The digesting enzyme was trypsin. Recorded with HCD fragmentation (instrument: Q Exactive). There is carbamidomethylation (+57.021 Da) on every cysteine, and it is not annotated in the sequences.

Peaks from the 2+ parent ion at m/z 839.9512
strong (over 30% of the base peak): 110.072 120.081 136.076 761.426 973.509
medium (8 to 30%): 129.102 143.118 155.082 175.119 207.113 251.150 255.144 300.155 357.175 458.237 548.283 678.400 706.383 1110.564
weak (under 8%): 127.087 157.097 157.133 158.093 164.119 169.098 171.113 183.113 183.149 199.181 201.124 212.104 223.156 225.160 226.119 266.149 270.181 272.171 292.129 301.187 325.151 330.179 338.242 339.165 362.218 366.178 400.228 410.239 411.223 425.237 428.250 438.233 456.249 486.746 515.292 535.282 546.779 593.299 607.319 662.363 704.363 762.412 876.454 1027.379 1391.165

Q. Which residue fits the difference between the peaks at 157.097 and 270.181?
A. Gap: 113.084 | Match: leucine or isoleucine (L/I) | Residue mass: 113.084

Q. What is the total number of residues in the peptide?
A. Length: 16 residues.

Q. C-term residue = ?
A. Arginine (R).

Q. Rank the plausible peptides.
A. VGLADLHPDVFATAPR, probability 99%

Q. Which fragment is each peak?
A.
y9: 973.509
y7: 761.426
Imm-H: 110.072
Imm-F: 120.081
y1: 175.119
y10: 1110.564
y2-NH3: 255.144
internal LH: 251.150
a2: 129.102
internal LAD: 300.155
internal GL-CO: 143.118
b7: 706.383
internal GLAD: 357.175
y2: 272.171
b3: 270.181
y10-H2O^2: 546.779
y6: 662.363
y8: 876.454
internal LH-CO: 223.156
a5: 428.250
internal AP: 169.098
b2: 157.097
internal GL: 171.113
b5: 456.249
b5-H2O: 438.233
internal DLH: 366.178
b14^2: 704.363
y5: 515.292
y1-NH3: 158.093

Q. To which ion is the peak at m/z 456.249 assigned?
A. m/z 456.249 is b5: the first 5 residues (VGLAD), charge 1+.

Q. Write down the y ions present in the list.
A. y1, y2, y5, y6, y7, y8, y9 and y10.

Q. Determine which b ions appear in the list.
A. b2, b3, b5, b7 and b14.